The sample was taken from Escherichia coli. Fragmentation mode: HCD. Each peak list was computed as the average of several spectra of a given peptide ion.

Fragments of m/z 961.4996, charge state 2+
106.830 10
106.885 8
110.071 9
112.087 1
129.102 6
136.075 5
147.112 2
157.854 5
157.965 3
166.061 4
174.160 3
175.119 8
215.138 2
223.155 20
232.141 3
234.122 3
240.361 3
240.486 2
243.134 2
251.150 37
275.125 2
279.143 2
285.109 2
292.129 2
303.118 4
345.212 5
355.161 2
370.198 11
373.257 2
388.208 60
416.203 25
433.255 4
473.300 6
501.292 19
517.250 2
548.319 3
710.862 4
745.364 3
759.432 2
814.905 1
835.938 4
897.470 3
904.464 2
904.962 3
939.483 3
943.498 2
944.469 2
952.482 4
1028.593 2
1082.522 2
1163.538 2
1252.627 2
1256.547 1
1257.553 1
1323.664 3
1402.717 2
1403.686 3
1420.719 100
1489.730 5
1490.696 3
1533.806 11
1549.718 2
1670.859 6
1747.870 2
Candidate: IHHIPAGLENYQ[Deamidated]PYIR
Confidence: medium
Alternatives: IHHIPAGLEN[Deamidated]YQPYIR, very low
Explained peaks for the leading candidate: {"388.21": "b3", "251.15": "b2", "223.16": "a2", "501.29": "b4", "370.20": "b3-H2O", "110.07": "imm. H", "175.12": "y1", "473.30": "a4", "136.08": "imm. Y", "433.26": "y3-H2O", "548.32": "y4", "1403.69": "y12-H2O", "904.96": "y15++", "1747.87": "b15", "112.09": "imm. R-NH3"}